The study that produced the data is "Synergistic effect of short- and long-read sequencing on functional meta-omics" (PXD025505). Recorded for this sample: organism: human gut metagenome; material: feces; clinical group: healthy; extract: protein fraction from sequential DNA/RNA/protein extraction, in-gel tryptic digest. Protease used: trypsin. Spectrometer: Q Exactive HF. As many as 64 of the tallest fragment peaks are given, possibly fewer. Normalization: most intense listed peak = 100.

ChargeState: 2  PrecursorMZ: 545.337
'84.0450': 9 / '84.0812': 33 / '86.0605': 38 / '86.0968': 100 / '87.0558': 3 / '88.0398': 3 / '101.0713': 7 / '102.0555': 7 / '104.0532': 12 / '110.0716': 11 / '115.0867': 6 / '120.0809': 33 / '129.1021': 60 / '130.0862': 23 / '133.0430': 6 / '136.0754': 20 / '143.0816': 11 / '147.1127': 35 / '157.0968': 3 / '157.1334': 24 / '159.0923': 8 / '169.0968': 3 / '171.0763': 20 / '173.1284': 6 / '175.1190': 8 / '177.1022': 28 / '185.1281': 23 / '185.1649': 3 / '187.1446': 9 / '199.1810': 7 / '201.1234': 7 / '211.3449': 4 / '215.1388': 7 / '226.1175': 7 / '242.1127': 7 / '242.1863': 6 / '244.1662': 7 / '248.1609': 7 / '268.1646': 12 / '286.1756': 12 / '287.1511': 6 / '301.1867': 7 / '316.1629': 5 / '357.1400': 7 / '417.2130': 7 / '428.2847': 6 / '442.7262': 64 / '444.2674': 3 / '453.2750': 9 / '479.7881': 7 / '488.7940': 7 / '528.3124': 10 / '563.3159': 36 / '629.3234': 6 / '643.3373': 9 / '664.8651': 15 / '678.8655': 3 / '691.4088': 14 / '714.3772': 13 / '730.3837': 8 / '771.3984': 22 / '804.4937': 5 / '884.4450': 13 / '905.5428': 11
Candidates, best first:
1. LATLKPAFTK (very high, 99%)
Mods: none
Backbone bonds with an ion: 7 of 9
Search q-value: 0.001
Fragment matches:
m/z 147.1127: y1
m/z 248.1609: y2
m/z 563.3159: y5
m/z 691.4088: y6
m/z 804.4937: y7
m/z 905.5428: y8
m/z 453.2750: y8^2
m/z 488.7940: y9^2
m/z 185.1281: b2
m/z 286.1756: b3
m/z 129.1021: y1-H2O
m/z 130.0862: y1-NH3
m/z 444.2674: y8-H2O^2
m/z 479.7881: y9-H2O^2
m/z 268.1646: b3-H2O
m/z 157.1334: a2
m/z 316.1629: int PAF
m/z 417.2130: int PAFT
m/z 84.0812: immonium K-NH3
m/z 86.0968: immonium L/I
m/z 120.0809: immonium F